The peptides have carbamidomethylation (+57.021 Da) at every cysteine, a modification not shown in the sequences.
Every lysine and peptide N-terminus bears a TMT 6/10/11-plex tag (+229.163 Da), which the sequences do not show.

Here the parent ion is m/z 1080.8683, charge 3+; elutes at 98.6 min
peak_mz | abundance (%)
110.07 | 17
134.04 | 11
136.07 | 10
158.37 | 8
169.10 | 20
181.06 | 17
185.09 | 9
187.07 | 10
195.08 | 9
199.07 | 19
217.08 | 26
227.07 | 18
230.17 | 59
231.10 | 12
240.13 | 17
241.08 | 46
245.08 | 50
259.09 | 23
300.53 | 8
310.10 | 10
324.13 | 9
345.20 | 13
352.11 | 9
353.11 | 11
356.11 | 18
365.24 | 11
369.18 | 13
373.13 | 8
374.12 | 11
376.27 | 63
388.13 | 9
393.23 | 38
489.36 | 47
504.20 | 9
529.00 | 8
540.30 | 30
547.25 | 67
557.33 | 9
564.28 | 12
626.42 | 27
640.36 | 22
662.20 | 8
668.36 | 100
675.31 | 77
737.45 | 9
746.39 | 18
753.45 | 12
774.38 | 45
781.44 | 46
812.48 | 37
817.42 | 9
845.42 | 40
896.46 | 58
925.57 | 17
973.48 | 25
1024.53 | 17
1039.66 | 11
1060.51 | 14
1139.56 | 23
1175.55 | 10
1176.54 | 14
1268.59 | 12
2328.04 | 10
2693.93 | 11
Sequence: DSDQVAQSDGEESPAAEEQLLGEHIK
Assignment confidence: firm, 99%
Modified residues: only the fixed ones
Molecular formula: C130[13C]8H220N34[15N]2O53
Calculated mass: 3239.5836 Da
Precursor mass error: -0.1 ppm
Share of listed intensity explained: 44%
Bond coverage: 13 of 25
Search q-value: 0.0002
Species: Homo sapiens
Order taken from the database: S2-D3, G10-L20, G22-E23
Fragment assignments: imm H = 110.07, whole tag = 230.17, internal-PAA = 240.13, internal-GEH = 324.13, b1 = 345.20, internal-PAAE = 369.18, y1 = 376.27, y2 = 489.36, b3 = 547.25, y3 = 626.42, b4 = 675.31, y4-18 = 737.45, a5 = 746.39, b5 = 774.38, y5 = 812.48, a6 = 817.42, b6 = 845.42, y6 = 925.57, b7 = 973.48, y17-18^2 = 1024.53, b8 = 1060.51, b9 = 1175.55

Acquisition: The sample material stems from Homo sapiens. Recorded for this sample: strain: KKU-100; material: biliary tract cancer cells; extract: whole proteome. Protease used: trypsin. Recorded on Q Exactive.